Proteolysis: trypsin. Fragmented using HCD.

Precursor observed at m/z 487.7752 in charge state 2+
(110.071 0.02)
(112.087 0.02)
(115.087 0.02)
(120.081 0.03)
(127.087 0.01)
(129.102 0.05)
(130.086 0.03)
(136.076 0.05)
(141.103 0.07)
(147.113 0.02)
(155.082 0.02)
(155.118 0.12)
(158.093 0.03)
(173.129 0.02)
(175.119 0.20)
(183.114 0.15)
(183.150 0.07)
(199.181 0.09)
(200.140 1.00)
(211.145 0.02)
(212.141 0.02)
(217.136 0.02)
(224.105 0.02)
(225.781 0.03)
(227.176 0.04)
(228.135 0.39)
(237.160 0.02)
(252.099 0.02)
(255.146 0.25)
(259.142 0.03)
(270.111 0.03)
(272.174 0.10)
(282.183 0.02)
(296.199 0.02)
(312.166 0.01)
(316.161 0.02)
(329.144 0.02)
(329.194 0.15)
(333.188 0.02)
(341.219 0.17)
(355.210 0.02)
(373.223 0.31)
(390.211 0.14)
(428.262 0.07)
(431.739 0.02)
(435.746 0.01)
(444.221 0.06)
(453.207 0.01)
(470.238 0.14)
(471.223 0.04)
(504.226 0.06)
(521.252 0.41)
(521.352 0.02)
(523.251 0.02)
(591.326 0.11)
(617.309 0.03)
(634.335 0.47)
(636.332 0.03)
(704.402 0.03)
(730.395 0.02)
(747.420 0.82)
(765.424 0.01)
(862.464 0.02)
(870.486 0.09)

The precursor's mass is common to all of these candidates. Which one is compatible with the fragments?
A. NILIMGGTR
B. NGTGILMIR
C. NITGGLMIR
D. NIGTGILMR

A.

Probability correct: 99%
Interpreted peaks: R-NH3 immonium at 112.09; y1-NH3 at 158.09; y1 at 175.12; internal IL-CO at 199.18; a2 at 200.14; internal IL at 227.18; b2 at 228.14; y2-NH3 at 259.14; y3-NH3 at 316.16; y3 at 333.19; b3 at 341.22; y4 at 390.21; y5-NH3 at 504.23; y5 at 521.25; y6-NH3 at 617.31; y6 at 634.34; y7-NH3 at 730.40; y7 at 747.42